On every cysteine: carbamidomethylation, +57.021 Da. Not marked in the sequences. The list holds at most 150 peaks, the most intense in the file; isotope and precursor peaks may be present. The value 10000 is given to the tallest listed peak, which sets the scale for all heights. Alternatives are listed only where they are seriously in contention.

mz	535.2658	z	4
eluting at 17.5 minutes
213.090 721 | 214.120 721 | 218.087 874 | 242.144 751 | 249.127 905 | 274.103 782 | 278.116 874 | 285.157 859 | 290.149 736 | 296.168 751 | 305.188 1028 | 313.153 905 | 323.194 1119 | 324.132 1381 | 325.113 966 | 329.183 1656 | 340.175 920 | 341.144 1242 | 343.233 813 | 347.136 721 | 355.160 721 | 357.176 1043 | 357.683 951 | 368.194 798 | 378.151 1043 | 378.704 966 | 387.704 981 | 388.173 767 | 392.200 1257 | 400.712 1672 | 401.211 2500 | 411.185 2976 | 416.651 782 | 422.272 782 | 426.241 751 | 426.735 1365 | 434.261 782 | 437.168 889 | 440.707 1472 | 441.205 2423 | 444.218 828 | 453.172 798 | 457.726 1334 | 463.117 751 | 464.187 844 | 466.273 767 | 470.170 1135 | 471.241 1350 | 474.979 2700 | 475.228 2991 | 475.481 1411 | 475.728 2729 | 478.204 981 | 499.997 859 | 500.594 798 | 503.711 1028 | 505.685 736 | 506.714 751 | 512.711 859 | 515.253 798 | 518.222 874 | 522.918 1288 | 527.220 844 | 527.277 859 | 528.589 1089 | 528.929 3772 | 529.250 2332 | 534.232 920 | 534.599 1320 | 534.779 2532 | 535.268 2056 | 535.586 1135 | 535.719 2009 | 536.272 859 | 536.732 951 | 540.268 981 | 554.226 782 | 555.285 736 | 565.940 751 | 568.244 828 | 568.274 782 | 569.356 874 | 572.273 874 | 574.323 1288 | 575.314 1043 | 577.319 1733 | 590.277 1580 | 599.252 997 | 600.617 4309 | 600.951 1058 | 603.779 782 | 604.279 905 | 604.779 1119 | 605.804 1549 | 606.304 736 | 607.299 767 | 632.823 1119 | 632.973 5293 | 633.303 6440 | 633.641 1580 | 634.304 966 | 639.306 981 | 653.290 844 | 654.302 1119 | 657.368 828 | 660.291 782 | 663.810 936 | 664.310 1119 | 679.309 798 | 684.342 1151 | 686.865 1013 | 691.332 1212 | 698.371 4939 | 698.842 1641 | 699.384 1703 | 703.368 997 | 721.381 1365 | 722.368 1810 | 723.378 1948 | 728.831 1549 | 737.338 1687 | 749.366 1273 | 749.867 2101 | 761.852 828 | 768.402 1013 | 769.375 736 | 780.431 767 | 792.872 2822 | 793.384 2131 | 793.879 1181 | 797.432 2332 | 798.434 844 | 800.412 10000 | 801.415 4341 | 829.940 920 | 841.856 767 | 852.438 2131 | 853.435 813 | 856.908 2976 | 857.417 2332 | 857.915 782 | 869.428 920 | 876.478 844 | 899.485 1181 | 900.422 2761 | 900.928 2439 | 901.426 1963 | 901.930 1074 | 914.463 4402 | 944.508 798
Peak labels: {"323.194": "y6++", "387.704": "y7++", "944.508": "y9", "605.804": "y11++", "698.842": "y13++", "749.366": "y14++", "792.872": "y15++", "528.929": "y15+++", "856.908": "y17++", "900.422": "y18++", "600.617": "y18+++", "632.973": "y19+++", "474.979": "y19++++", "242.144": "b3", "515.253": "y5-NH3", "378.704": "y7-H2O++", "453.172": "GEHE internal", "475.228": "y19++++ isotope", "475.481": "y19++++ 2nd isotope", "475.728": "y19++++ 3rd isotope", "600.951": "y18+++ isotope", "606.304": "y11++ isotope", "633.303": "y19+++ isotope", "633.641": "y19+++ 2nd isotope", "749.867": "y14++ isotope", "857.417": "y17++ isotope", "857.915": "y17++ 2nd isotope", "900.928": "y18++ isotope", "901.426": "y18++ 2nd isotope", "901.930": "y18++ 3rd isotope"}
Proposed peptide: AAVPSGASTGEHEAVELRDGGK 90%
Modifications: none
Elemental formula: C88H144N28O34
Calculated monoisotopic mass: 2137.0400 Da
Error: -2.7 ppm
Explained intensity: 29%
Bond coverage: 10 of 21
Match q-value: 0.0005
Precursor neutral mass: 2137.034 Da

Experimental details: The biological source of the sample is Flavobacterium sp. F52. Sample conditions: material: whole cells; medium: minimal A medium with glucose. Cleavage enzyme: trypsin. The instrument used was Orbitrap Fusion.